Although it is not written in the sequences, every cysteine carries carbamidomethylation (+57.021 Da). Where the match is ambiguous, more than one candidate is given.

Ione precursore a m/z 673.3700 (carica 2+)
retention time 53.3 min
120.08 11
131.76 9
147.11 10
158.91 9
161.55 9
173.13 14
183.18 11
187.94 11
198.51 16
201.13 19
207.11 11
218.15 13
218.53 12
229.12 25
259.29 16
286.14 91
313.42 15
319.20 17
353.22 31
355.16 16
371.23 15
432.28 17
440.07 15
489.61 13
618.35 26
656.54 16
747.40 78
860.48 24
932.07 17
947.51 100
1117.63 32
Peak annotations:
* 147.11 = y1+
* 218.15 = y2+
* 319.20 = y3+
* 432.28 = y4+
* 618.35 = y6+
* 747.40 = y7+
* 860.48 = y8+
* 947.51 = y9+
* 1117.63 = y11+
* 229.12 = b2+
* 286.14 = b3+
* 201.13 = a2+
* 371.23 = GLSL internal
Putative IDs:
- LN[Deamidated]GLSLEADITAK, probability 99%
Precursor error: +8.8 ppm
Matched intensity: 65%
Bonds covered: 10 of 12
Source protein: Protein-lysine N-methyltransferase EEF2KMT (EEF2KMT, Q96G04)
Species: Homo sapiens

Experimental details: Organism(s): Homo sapiens. MS2 fragmentation method: HCD.